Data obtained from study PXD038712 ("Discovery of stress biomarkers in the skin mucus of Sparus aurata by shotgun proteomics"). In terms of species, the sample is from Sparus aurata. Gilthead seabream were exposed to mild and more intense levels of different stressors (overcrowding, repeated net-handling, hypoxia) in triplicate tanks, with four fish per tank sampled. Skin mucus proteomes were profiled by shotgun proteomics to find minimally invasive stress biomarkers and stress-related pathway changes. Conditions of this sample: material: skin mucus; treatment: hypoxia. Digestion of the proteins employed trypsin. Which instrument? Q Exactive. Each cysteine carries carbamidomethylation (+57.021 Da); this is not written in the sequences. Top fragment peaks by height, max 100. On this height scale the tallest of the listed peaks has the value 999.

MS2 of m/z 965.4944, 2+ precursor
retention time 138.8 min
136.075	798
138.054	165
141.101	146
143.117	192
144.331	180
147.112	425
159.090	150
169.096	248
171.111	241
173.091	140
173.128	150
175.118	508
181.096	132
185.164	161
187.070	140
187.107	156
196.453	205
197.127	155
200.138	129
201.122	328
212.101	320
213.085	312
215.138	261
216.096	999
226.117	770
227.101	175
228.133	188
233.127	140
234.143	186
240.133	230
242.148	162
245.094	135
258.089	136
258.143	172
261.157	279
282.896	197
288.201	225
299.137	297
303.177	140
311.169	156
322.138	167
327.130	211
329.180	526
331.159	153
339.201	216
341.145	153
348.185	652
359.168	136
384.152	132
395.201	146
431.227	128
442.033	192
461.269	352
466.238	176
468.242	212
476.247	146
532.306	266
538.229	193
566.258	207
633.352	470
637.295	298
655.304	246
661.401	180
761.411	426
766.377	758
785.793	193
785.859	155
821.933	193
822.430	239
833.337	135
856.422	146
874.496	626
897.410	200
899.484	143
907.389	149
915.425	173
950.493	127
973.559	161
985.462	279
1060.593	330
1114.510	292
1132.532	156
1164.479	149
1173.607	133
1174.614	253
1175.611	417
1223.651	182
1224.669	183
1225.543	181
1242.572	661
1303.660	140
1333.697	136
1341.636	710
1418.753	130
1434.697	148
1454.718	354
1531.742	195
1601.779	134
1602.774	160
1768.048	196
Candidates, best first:
#1 TNLFLVQEELNYYQR (confidence 90%)
PTMs: none; Elemental formula: C88H132N22O27; Calculated monoisotopic mass: 1928.9632 Da; Mass error: +5.7 ppm; Protein: RILP-like protein 2 (rilp, A0A671XL02); Organism: Sparus aurata; Measured neutral mass: 1928.974 Da
Ions assigned: 136.075 is immonium Y, 175.118 is y1, 216.096 is b2, 303.177 is y2, 311.169 is b3-H2O, 329.180 is b3, 466.238 is y3, 476.247 is b4, 856.422 is y6, 985.462 is y7, 1114.510 is y8, 1225.543 is y9-NH3, 1242.572 is y9, 1341.636 is y10, 1454.718 is y11, 1601.779 is y12, 1602.774 is y12 M+1